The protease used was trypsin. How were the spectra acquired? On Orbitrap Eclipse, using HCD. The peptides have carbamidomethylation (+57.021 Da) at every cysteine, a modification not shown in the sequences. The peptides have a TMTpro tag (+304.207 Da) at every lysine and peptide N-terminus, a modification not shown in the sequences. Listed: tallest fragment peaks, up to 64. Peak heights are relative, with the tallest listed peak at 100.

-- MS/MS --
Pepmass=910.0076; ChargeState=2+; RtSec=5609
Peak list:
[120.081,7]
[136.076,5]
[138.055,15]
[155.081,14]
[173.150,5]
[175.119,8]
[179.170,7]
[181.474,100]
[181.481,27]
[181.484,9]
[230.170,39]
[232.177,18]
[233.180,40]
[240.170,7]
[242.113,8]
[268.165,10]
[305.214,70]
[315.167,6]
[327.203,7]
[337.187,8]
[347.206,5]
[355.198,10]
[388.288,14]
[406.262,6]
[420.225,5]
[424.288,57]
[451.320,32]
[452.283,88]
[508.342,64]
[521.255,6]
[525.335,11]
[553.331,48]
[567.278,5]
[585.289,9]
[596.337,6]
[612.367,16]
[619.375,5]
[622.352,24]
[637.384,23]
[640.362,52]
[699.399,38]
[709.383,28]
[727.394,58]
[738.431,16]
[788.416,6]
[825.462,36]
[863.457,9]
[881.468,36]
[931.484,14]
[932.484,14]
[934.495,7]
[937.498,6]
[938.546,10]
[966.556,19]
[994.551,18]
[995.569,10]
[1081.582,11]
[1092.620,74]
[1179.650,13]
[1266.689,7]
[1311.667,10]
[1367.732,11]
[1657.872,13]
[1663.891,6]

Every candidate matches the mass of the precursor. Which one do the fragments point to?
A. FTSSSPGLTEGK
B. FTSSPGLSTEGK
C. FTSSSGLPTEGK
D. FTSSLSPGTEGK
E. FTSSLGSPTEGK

FTSSPGLSTEGK, candidate B.

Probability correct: 99%
Fragment assignments: 120.081 [imm F], 155.081 [int(PG)], 242.113 [int(SPG)], 268.165 [int(PGL)], 305.214 [tag ion], 355.198 [int(SPGL)], 424.288 [a1], 451.320 [y1], 452.283 [b1], 508.342 [y2], 525.335 [a2], 553.331 [b2], 585.289 [int(PGLSTE)], 612.367 [a3], 619.375 [y3-H2O], 622.352 [b3-H2O], 637.384 [y3], 640.362 [b3], 699.399 [a4], 709.383 [b4-H2O], 727.394 [b4], 738.431 [y4], 825.462 [y5], 863.457 [b6-H2O], 881.468 [b6], 938.546 [y6], 966.556 [a7], 994.551 [b7], 995.569 [y7], 1081.582 [b8], 1092.620 [y8], 1179.650 [y9], 1266.689 [y10], 1311.667 [b10], 1367.732 [y11]